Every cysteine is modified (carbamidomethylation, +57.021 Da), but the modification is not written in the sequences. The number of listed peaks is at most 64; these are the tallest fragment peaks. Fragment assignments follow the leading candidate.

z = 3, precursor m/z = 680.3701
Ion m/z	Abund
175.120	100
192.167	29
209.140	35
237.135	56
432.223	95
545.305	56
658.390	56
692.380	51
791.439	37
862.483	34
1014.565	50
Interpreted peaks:
175.120 → y1 +R
432.223 → y4 +AAD
545.305 → y5 +I
658.390 → y6 +L
1014.565 → y9 +NEL
237.135 → b2 +HV
692.380 → b7
791.439 → b8 +V
862.483 → b9 +A
209.140 → a2
Suggested sequence: HVPSGTIVAYNELLIAADR
P(correct): 99%
Modifications: none; Formula: C91H147N25O28; Monoisotopic mass: 2038.0847 Da; Precursor mass error: +1.8 ppm; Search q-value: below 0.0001; Measured neutral mass: 2038.088 Da

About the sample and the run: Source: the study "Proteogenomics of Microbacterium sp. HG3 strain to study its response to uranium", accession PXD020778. Organism: Microbacterium sp. Sample conditions: strain: HG3. Proteins were proteolysed with trypsin. Measured on Q Exactive HF.